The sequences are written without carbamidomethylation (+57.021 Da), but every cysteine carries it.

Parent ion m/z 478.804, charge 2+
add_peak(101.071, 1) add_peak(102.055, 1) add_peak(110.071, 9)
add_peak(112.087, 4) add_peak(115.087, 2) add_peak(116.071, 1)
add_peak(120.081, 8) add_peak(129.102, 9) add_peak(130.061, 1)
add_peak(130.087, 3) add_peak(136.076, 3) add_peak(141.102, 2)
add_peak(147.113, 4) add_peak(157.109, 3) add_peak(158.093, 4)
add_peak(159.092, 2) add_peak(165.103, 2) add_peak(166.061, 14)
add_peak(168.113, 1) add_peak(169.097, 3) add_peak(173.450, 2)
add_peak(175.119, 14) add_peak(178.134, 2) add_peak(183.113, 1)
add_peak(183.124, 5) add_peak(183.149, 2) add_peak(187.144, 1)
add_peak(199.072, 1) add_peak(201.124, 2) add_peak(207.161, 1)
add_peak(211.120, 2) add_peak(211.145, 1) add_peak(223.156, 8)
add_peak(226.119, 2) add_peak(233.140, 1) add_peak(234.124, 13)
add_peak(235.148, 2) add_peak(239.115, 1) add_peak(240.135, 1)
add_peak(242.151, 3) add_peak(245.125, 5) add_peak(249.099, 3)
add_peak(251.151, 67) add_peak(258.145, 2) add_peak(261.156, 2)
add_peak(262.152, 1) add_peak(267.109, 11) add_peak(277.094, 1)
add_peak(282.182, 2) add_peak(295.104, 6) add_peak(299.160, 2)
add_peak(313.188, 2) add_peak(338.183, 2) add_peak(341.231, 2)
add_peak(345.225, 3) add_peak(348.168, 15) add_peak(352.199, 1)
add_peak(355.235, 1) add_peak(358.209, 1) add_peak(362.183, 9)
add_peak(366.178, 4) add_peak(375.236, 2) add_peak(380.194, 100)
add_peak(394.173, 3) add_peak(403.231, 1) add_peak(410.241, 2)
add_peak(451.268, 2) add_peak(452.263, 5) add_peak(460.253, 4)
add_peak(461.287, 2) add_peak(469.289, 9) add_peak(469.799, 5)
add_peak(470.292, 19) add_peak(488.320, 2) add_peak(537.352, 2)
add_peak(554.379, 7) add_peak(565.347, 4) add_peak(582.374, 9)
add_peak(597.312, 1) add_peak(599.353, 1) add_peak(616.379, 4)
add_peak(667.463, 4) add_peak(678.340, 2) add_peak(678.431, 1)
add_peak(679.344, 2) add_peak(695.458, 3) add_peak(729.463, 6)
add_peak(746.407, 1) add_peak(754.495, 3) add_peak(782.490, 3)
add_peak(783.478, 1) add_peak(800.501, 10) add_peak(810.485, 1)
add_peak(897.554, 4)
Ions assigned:
mz,ion
175.119,y(1) +R
262.152,y(2) +S
375.236,y(3) +I
488.320,y(4) +I
616.379,y(5) +Q
729.463,y(6) +I
800.501,y(7) +A
341.231,b(3) +RAI
469.289,b(4) +Q
235.148,b(4)(2+)
582.374,b(5) +I
695.458,b(6) +I
782.490,b(7) +S
157.109,y(1)-H2O
158.093,y(1)-NH3
245.125,y(2)-NH3
358.209,y(3)-NH3
599.353,y(5)-NH3
783.478,y(7)-NH3
211.120,b(2)-NH3
452.263,b(4)-NH3
565.347,b(5)-NH3
678.431,b(6)-NH3
554.379,a(5)
667.463,a(6)
754.495,a(7)
469.799,parent-H2O(2+)
470.292,parent-NH3(2+)
313.188,AIQ internal
355.235,IQI internal
101.071,immonium Q
112.087,immonium R-NH3
Ranked matches:
1. RAIQIISR | very strong
Molecular formula: C41H77N15O11
Theoretical neutral mass: 955.5927 Da
Cleavages seen: 7 of 7
From protein: Chaperone protein ClpB (clpB, Q8RHQ8)
Residues: 187-194
Observed mass: 955.593 Da
Order taken from the database: none

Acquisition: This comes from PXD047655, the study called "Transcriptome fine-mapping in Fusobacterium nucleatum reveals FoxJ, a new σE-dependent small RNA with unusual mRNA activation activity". organism=Fusobacterium nucleatum subsp. nucleatum ATCC 23726. Experimental condition: strain: ATCC 23726; material: cells; genome: NZ_CP028109.1. Enzymatic digestion was performed using trypsin. Spectra were acquired by HCD fragmentation; the instrument was Orbitrap Fusion.